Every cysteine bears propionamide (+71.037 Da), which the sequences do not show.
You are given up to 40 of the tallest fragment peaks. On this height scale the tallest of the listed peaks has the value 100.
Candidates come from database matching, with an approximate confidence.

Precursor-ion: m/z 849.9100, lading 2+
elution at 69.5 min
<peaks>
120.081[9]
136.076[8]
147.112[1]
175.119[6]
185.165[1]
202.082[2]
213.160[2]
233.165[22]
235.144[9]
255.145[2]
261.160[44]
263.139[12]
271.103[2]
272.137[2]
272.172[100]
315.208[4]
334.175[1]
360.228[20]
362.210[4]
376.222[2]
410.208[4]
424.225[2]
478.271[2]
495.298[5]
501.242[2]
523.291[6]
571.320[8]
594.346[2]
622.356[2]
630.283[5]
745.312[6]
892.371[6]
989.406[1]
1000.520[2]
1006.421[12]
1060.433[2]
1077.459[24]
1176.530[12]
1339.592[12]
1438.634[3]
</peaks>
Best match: FLVYVANFDENDPR
ID confidence: almost certain, 99%
Mods: none | Share of listed intensity explained: 90% | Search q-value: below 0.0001 | Organism: Bos taurus | Residues whose order the peaks leave open: F1-L2, N11-D12
Annotated peaks:
<peaks>
120.081[9] "imm F"
136.076[8] "imm Y"
147.112[1] "unassigned"
175.119[6] "y1"
185.165[1] "internal LV-CO"
202.082[2] "unassigned"
213.160[2] "internal LV"
233.165[22] "a2"
235.144[9] "internal VY-CO"
255.145[2] "y2-NH3"
261.160[44] "b2"
263.139[12] "internal VY"
271.103[2] "unassigned"
272.137[2] "unassigned"
272.172[100] "y2"
315.208[4] "unassigned"
334.175[1] "internal YVA"
360.228[20] "b3"
362.210[4] "internal VYV"
376.222[2] "internal LVY"
410.208[4] "unassigned"
424.225[2] "unassigned"
478.271[2] "unassigned"
495.298[5] "a4"
501.242[2] "y4"
523.291[6] "b4"
571.320[8] "unassigned"
594.346[2] "unassigned"
622.356[2] "b5"
630.283[5] "y5"
745.312[6] "y6"
892.371[6] "y7"
989.406[1] "unassigned"
1000.520[2] "unassigned"
1006.421[12] "y8"
1060.433[2] "y9-NH3"
1077.459[24] "y9"
1176.530[12] "y10"
1339.592[12] "y11"
1438.634[3] "unassigned"
</peaks>

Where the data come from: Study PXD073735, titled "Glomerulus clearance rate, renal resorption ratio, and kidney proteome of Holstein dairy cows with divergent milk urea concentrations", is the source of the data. Sample from Bos taurus. Sample conditions: strain: German Holstein; material: kidney cortex and medulla; medium: total mixed ration, 15% crude protein. The protease here was trypsin. Mass spectrometer used: Q Exactive HF.